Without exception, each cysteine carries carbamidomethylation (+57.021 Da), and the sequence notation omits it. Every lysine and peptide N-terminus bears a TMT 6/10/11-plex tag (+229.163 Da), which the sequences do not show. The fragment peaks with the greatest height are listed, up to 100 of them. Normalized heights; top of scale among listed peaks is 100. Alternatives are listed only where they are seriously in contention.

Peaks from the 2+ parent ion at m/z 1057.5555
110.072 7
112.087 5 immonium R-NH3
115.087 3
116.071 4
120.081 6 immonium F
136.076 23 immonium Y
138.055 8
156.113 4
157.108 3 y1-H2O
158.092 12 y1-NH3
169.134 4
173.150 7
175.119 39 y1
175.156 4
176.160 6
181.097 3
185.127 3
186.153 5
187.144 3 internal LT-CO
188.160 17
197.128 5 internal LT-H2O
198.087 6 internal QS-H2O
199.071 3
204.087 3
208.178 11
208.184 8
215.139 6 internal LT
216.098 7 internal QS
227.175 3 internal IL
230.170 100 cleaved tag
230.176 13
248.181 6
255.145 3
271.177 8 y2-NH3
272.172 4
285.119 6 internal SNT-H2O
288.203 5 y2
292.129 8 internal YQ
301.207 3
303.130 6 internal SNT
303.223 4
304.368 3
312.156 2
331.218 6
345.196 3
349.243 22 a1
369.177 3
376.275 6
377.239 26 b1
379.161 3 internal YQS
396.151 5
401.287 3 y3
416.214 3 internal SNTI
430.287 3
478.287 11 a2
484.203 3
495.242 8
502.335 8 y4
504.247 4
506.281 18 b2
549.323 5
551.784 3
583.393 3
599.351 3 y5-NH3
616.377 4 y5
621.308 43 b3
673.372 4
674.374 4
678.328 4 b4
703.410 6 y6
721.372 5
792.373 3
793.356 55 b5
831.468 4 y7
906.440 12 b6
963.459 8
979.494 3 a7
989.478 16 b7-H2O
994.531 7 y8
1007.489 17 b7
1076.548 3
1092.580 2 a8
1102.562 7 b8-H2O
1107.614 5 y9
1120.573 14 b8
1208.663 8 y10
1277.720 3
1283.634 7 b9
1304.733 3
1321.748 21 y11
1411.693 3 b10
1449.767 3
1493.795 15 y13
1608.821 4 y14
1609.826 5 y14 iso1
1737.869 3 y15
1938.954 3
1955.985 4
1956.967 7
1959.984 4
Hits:
1. FQ(deam)DGDLTLYQSNTILR [high]
PTMs: deamidation on Q2
Elemental formula: C91[13C]4H149N22[15N]O31
Bonds covered: 15 of 15
Protein: Glutathione S-transferase P (GSTP1, P09211)
Residues: 56-71
Protein's organism: Homo sapiens
Measured neutral mass: 2113.096 Da

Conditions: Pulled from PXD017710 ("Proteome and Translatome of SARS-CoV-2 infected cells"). Sample organism: Homo sapiens. Experimental condition: run type: fraction series; material: cells; fraction: 4. The protein sample was treated with trypsin for digestion. Fragmentation was carried out by HCD, with Q Exactive HF as the instrument.